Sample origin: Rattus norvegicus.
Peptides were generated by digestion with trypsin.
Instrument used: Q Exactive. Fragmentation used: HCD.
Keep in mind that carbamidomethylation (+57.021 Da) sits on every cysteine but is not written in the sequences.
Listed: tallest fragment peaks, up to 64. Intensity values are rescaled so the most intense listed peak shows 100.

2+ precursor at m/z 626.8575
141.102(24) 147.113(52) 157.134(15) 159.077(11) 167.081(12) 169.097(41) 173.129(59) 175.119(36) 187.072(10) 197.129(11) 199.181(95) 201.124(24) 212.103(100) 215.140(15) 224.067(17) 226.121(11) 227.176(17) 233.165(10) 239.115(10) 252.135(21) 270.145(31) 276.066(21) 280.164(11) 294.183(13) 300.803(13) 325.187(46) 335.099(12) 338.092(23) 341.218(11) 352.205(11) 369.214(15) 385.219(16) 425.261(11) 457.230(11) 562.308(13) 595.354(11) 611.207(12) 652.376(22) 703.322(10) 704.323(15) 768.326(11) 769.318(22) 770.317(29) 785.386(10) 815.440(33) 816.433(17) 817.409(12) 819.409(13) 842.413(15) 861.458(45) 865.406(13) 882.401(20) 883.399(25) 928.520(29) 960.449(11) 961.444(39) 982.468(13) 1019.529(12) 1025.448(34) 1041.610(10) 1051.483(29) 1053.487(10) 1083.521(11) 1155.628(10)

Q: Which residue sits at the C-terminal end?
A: Lysine, K.

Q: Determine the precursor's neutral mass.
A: 1251.700 Da; that is (m/z − 1.00728) times 2.

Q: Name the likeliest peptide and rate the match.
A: PNILYGPLHTK
How sure: high, 99%

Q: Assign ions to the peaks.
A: y1 147.113, b2 212.103, b3 325.187, internal NIL 341.218, y3 385.219, y5 595.354, y6 652.376, y7 815.440, y8 928.520, y9 1041.610

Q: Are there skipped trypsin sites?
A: No.

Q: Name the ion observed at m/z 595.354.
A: The ion y5 accounts for m/z 595.354: the last 5 residues (PLHTK), charge 1+.

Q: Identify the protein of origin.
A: Alpha-aminoadipic semialdehyde dehydrogenase (Aldh7a1, Q64057), residues 365 to 375.

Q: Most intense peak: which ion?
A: The ion b2 gives the peak at m/z 212.103; it corresponds to the first 2 residues (PN), charge 1+.